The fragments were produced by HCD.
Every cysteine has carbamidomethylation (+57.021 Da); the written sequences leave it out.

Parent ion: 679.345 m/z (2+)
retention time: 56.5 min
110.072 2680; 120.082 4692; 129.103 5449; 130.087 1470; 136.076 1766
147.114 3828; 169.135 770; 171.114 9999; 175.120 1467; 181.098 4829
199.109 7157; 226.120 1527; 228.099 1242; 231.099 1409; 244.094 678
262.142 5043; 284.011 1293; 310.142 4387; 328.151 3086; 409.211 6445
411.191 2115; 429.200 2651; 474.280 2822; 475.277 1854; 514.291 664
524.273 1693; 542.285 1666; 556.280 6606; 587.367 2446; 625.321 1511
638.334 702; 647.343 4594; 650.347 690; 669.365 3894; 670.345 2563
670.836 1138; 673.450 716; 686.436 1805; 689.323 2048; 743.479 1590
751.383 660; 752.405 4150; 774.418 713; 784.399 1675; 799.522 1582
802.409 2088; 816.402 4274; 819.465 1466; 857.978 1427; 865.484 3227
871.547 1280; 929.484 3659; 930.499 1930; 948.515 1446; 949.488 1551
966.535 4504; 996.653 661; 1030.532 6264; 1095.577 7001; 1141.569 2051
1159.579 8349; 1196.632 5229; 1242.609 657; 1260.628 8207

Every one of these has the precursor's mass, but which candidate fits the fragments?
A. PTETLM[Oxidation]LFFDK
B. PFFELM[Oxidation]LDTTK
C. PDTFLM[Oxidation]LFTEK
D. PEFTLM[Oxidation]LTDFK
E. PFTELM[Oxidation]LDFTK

Selected: A, PTETLM[Oxidation]LFFDK. Matched b and y ion counts: 16 for A, 2 for B, 4 for C, 4 for D and 2 for E.

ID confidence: very strong, 99%
Matched peaks: 147.114 (y1); 262.142 (y2); 409.211 (y3); 556.280 (y4); 669.365 (y5); 816.402 (y6); 929.484 (y7); 1030.532 (y8); 1159.579 (y9); 1260.628 (y10); 199.109 (b2); 328.151 (b3); 429.200 (b4); 542.285 (b5); 689.323 (b6); 802.409 (b7); 129.103 (y1-H2O); 130.087 (y1-NH3); 752.405 (y6-CH4SO); 865.484 (y7-CH4SO); 966.535 (y8-CH4SO); 1095.577 (y9-CH4SO); 1141.569 (y9-H2O); 1196.632 (y10-CH4SO); 1242.609 (y10-H2O); 181.098 (b2-H2O); 310.142 (b3-H2O); 411.191 (b4-H2O); 524.273 (b5-H2O); 625.321 (b6-CH4SO); 784.399 (b7-H2O); 171.114 (a2); 514.291 (a5); 774.418 (a7); 647.343 (prec-CH4SO^2+); 670.345 (prec-H2O^2+); 670.836 (prec-NH3^2+); 231.099 (TE internal); 120.082 (imm F)